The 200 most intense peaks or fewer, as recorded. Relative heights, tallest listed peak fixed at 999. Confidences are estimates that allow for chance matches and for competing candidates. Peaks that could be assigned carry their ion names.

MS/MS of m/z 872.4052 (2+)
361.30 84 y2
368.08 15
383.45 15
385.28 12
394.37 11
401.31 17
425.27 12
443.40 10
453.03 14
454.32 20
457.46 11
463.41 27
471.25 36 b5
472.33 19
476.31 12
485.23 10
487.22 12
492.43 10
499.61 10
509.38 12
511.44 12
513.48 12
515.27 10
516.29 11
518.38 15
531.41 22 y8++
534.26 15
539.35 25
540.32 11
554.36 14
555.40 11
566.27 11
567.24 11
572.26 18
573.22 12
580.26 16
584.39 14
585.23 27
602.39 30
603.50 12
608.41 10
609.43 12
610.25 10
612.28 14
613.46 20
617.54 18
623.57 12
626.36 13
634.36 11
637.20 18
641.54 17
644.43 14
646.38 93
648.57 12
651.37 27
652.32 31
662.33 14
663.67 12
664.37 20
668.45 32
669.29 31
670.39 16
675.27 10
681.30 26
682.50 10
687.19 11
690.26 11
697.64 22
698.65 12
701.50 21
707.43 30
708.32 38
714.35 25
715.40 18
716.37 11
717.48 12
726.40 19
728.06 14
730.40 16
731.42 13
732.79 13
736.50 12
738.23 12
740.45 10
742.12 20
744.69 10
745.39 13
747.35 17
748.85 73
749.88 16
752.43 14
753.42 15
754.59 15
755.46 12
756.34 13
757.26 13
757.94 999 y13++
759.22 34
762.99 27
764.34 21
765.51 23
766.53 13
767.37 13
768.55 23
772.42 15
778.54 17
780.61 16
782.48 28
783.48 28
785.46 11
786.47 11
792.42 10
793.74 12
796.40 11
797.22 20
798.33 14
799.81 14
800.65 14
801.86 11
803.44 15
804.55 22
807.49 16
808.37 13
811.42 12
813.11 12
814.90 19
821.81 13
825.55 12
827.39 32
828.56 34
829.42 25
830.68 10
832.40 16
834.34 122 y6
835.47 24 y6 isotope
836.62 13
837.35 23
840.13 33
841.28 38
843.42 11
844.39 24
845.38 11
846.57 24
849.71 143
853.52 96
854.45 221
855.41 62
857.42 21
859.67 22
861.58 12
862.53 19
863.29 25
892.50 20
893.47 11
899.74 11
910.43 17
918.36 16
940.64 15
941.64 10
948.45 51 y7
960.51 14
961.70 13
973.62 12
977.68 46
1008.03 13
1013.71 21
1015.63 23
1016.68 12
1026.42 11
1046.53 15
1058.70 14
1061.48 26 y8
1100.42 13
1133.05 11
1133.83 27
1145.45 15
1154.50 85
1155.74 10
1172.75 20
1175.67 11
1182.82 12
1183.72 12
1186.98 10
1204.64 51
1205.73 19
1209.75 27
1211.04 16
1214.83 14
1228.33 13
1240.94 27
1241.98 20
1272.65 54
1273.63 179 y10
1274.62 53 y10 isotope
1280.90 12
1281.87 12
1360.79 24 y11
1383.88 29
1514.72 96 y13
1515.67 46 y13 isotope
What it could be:
1. TQPGSPDLNPNFDWR - confident
Mass error: -3.1 ppm | Bonds covered: 7 of 14 | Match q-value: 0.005 | Source protein: Porin (MXAN_3553, Q1D6H7) | Location: 391-405 | Species: Myxococcus xanthus | Observed mass: 1742.796 Da

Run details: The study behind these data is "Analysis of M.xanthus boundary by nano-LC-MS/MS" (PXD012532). Origin (species): Myxococcus xanthus DK 1622. Colony cells at interaction zone scraped from CTT agar, sonicated in PBS, reduced/alkylated, filter desalted, trypsin in-solution digest, ZipTip C18; nano-LC C18 (Reprosil) 120 min gradient, LTQ Orbitrap Velos Pro, DDA top10 CID. The sample: strain: DK1622; material: colony cells from interaction zone; medium: CTT agar (1.5%); pairing: wild type with wild type (non-boundary); genotype: wild type. Proteins were proteolysed with trypsin. Recorded with CID fragmentation (instrument: LTQ Orbitrap Velos). Low-resolution MS/MS; allow 0.5 m/z on fragment masses.